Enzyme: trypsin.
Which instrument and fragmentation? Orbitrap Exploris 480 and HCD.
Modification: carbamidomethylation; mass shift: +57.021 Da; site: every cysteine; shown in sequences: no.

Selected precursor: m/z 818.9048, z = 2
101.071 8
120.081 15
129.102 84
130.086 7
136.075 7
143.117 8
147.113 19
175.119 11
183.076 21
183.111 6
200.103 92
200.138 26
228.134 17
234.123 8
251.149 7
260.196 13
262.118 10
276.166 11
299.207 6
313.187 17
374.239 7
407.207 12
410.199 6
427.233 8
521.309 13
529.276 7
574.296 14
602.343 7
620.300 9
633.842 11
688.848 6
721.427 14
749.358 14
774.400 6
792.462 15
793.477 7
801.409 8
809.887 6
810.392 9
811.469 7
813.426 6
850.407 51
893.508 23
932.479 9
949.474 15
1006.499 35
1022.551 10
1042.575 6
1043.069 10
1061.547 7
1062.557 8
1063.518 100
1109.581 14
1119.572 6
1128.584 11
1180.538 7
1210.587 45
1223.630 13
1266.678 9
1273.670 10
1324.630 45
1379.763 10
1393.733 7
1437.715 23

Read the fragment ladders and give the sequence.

Converting the precursor at m/z 818.9048 (2+) to neutral mass gives 1635.795 Da.

For the y series, read from the C-terminus and start from water plus a proton (19.018):
y1 175.119: +156.101 = R
y2 276.166: +101.047 = T
y3 407.207: +131.041 = M
y 749.358: +342.151 = residues left unassigned
y 850.407: +101.049 = T
y 949.474: +99.067 = V
y 1006.499: +57.025 = G
y 1063.518: +57.019 = G
y 1210.587: +147.069 = F
y 1324.630: +114.043 = N
y 1437.715: +113.085 = L/I
Delta (MH+ - last y): 199.09 = tentatively A + Q, order unknown

b-ion series, N-terminus onward, starting at 1.007 (a proton):
b2 200.103: +199.096 = tentatively A + Q, order unknown
b3 313.187: +113.084 = L/I
b4 427.233: +114.046 = N
b5 574.296: +147.063 = F

Result: [gap 199.096]LNFGGVT[gap 342.151]MTR, incomplete where a mass is shown. Read L as L or I.

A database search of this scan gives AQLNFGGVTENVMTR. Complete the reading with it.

199.096: AQ, 199.096 by calculation
342.151: ENV, 342.154 by calculation
Total: 1635.804 Da calculated, 1635.795 Da from the precursor.

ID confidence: 99%
Labelled peaks: 101.07 = immonium Q, 120.08 = immonium F, 175.12 = y1, 183.08 = b2-NH3, 200.10 = b2, 228.13 = internal LN, 234.12 = internal NF-CO, 262.12 = internal NF, 276.17 = y2, 313.19 = b3, 407.21 = y3, 410.20 = b4-NH3, 427.23 = b4, 574.30 = b5, 749.36 = y6, 810.39 = p-NH3^2, 850.41 = y7, 949.47 = y8, 1006.50 = y9, 1063.52 = y10, 1210.59 = y11, 1324.63 = y12, 1437.72 = y13
Looks chimeric with: AKVDNYKELGLNSETATVFNLK, 3+, precursor 818.77. Ions: 147.11 = y1, 200.14 = b2, 260.20 = y2, 299.21 = b3, 374.24 = y3, 521.31 = y4, 721.43 = y6, 792.46 = y7, 893.51 = y8, 1022.55 = y9, 1109.58 = y10, 1223.63 = y11, 1393.73 = y13